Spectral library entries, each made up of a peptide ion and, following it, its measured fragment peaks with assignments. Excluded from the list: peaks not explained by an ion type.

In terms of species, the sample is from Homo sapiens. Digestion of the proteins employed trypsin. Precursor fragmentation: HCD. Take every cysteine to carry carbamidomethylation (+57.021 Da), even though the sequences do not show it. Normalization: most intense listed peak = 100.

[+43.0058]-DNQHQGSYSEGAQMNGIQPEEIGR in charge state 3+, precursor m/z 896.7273
227.1019 4 internal PE
232.1397 25 y2
257.1231 6 internal GAQ
274.1022 6 internal SEG
285.1565 4 internal NGI
303.1118 3 internal MNG
345.2237 12 y3
350.6836 12 y6^2
356.1447 6 internal PEE
405.7081 8 y7-H2O^2
474.2660 9 y4
538.2000 5 b4
586.2181 4 b10-H2O^2
603.3080 5 y5
614.7312 3 b11-H2O^2
615.2299 5 b11-NH3^2
623.7378 12 b11^2
659.2517 4 b12^2
666.2585 8 b5
700.3605 100 y6
723.2762 6 b6
788.8055 7 b14^2
792.3028 4 b7-H2O
810.3072 6 b7
810.4153 4 y7-H2O
828.4196 45 y7
874.3356 17 b16^2
941.5016 9 y8
955.3649 10 b8-H2O
973.3736 13 b8
998.5245 25 y9
1060.4033 6 b9
1095.5485 5 y10-NH3
1112.5668 29 y10
1189.4464 12 b10
1226.5756 4 y11-NH3
1243.6085 19 y11
1317.5082 16 b12
1354.6326 4 y12-NH3
1371.6639 5 y12
1428.5328 3 b13-NH3
1445.5619 13 b13
1576.6136 5 b14
1988.8190 3 b18
Conf.: firm

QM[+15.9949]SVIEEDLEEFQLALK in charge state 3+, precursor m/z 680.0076
120.0809 64 imm. F
129.1023 28 y1-H2O
130.0866 26 y1-NH3
147.1128 47 y1
201.1229 26 internal DL-CO
215.1387 6 internal IE-CO
227.0667 22 internal ED-H2O
229.1185 11 internal DL
241.0820 33 internal EE-H2O
243.1337 29 internal IE
245.0768 15 internal ED
259.0941 21 internal EE
260.1967 38 y2
276.1010 16 b2
276.1340 35 internal FQ
313.1873 11 internal QLA
331.2337 50 y3
345.1220 6 b3-H2O
346.1063 20 b3-NH3
356.1096 24 internal EED-H2O
372.1763 9 internal IEE
374.1185 16 internal EED
387.1658 24 internal EFQ-H2O
405.1761 16 internal EFQ
444.1914 30 b4-H2O
444.3184 51 y4
445.1750 47 b4-NH3
460.2561 11 internal FQLA
462.1993 37 b4
487.2032 17 internal IEED
555.3505 16 y5-NH3
557.2764 35 b5-H2O
558.2608 30 b5-NH3
572.3715 23 y5
575.2870 44 b5
686.3203 21 b6-H2O
704.3236 26 b6
719.4438 79 y6
830.4794 11 y7-H2O
848.4853 100 y7
930.3892 45 b8-H2O
948.3975 73 b8
959.5193 21 y8-H2O
977.5285 78 y8
1061.4797 11 b9
1090.6195 13 y9
1319.5707 11 b11
Conf.: firm